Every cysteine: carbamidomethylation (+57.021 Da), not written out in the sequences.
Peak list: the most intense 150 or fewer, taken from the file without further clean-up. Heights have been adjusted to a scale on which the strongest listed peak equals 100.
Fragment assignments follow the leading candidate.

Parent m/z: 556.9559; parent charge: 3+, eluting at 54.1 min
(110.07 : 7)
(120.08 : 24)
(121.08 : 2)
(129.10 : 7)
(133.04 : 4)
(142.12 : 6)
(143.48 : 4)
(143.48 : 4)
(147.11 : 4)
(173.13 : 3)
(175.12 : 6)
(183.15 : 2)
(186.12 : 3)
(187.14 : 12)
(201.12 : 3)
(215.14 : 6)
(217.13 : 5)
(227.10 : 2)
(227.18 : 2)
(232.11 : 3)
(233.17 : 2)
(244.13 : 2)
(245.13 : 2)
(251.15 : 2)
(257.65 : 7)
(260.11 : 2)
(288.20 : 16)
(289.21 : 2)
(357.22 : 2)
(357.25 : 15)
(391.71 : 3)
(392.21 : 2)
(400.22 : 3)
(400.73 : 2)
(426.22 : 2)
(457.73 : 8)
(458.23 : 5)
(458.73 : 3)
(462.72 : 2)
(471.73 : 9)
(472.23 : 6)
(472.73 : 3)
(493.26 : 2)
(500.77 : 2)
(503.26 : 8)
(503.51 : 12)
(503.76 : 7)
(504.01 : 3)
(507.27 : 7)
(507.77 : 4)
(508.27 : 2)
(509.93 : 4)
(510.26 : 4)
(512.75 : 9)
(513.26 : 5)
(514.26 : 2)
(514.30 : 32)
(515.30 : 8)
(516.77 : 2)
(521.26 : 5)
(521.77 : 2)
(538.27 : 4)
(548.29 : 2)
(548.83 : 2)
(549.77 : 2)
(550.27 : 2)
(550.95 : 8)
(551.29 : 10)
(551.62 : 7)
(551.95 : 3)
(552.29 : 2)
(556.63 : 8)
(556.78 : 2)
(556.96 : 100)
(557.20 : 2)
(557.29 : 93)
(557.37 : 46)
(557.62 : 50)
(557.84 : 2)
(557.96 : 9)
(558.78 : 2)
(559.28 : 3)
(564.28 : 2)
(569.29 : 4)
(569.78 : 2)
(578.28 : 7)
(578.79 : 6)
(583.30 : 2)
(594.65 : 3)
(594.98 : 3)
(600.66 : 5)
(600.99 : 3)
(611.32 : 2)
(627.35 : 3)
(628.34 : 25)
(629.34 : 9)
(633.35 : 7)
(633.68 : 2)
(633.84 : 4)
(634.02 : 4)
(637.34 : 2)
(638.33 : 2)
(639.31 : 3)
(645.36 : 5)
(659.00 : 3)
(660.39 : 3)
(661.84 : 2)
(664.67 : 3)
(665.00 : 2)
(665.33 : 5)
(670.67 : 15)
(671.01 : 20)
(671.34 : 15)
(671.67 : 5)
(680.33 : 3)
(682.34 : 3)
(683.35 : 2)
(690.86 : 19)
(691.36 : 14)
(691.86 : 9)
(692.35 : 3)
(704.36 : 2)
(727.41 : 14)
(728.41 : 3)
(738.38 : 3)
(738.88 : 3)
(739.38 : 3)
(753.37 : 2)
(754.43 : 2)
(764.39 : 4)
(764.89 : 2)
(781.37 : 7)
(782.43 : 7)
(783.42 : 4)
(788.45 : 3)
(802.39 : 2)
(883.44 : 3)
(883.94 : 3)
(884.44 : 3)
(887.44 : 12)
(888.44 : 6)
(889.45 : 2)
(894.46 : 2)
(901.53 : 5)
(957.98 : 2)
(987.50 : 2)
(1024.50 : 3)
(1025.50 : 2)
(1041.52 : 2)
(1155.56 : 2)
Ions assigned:
110.07,imm H
120.08,imm F
121.08,imm F M+1
133.04,imm C(cam)
175.12,y1
227.10,int. PE
232.11,int. CV-CO
244.13,int. DK
251.15,int. IH
257.65,y4 2+
260.11,int. CV
288.20,y2
289.21,y2 M+1
391.71,b6 2+
392.21,b6 2+ M+1
462.72,b7-H2O 2+
471.73,b7 2+
472.23,b7 2+ M+1
472.73,b7 2+ M+2
509.93,y12 3+
510.26,y12 3+ M+1
512.75,y8 2+
513.26,y8 2+ M+1
514.30,y4
515.30,y4 M+1
521.26,b8 2+
521.77,b8 2+ M+1
550.95,precursor-H2O 3+
551.29,precursor-NH3 3+
551.62,precursor-NH3 3+ M+1
551.95,precursor-NH3 3+ M+2
552.29,precursor-NH3 3+ M+3
556.96,precursor 3+
557.29,precursor 3+ M+1
557.62,precursor 3+ M+2
557.96,precursor 3+ M+3
569.29,y9 2+
578.28,b9 2+
578.79,b9 2+ M+1
611.32,y5-NH3
627.35,b5-H2O
628.34,y5
629.34,y5 M+1
633.35,y10 2+
633.84,y10 2+ M+1
645.36,b5
682.34,y11-NH3 2+
690.86,y11 2+
691.36,y11 2+ M+1
691.86,y11 2+ M+2
727.41,y6
728.41,y6 M+1
764.39,y12 2+
764.89,y12 2+ M+1
887.44,y7
888.44,y7 M+1
889.45,y7 M+2
1024.50,y8
1025.50,y8 M+1
1041.52,b8
1155.56,b9
Best hit: [Formyl]-LFDKIHCVNPEIR
Confidence: 85%
Chemical formula: C74H117N21O21S
Calculated monoisotopic mass: 1667.8454 Da
Error: +0.3 ppm
Intensity explained: 61%
Cleavages seen: 11 of 12
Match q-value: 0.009
Taxon: Caenorhabditis elegans

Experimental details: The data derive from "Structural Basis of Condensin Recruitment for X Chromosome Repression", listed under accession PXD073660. Organism of origin: Caenorhabditis elegans. Sample conditions: treatment: BS3 cross-linking; dose: 0.5 mM BS3; extract: in-gel trypsin digest of cross-linked bands. The proteins had been digested by trypsin. Acquisition was done on Orbitrap Ascend.